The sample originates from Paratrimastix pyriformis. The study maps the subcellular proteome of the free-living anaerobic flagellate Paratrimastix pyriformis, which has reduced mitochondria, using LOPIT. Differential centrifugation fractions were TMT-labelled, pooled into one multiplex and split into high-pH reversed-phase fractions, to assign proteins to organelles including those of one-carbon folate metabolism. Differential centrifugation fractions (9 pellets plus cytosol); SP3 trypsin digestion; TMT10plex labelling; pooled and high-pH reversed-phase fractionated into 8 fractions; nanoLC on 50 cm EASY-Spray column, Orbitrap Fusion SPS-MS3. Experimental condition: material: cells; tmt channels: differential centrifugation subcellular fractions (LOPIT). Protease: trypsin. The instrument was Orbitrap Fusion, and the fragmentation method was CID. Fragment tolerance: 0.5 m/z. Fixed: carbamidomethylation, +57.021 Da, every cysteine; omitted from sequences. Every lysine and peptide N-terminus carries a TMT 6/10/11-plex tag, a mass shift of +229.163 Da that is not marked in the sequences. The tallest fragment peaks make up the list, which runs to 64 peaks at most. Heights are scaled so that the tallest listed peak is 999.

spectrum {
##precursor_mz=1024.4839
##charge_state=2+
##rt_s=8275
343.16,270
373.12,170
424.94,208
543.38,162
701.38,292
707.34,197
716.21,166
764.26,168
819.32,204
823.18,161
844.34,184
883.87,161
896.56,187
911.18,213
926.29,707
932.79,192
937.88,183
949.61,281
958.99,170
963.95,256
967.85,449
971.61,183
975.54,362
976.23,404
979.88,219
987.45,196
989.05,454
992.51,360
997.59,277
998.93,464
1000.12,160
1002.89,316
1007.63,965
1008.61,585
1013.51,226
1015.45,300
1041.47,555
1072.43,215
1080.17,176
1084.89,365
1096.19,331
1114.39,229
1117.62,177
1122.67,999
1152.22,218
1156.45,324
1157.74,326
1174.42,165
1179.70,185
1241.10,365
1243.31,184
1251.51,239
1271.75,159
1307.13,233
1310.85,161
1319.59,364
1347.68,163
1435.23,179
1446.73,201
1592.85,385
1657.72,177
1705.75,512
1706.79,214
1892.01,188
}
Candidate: ILSWYDN(deam)EWGYSER
Confidence: 0.99
PTMs: deamidation on N7
Elemental formula: C92[13C]4H131N20[15N]O29
Monoisotopic mass: 2046.9526 Da
Error: +0.3 ppm
Explained intensity: 37%
Backbone bonds with an ion: 9 of 13
Source protein: Glyceraldehyde-3-phosphate dehydrogenase (GAPDH3, A0SNX1)
Taxon: Paratrimastix pyriformis
What each peak is: 343.16 = b1; 543.38 = b3; 926.29 = y7; 1007.63 = b6; 1008.61 = b6 M+1; 1015.45 = precursor-H2O++; 1041.47 = y8; 1122.67 = b7; 1156.45 = y9; 1251.51 = b8; 1319.59 = y10; 1592.85 = y12; 1657.72 = b11; 1705.75 = y13; 1706.79 = y13 M+1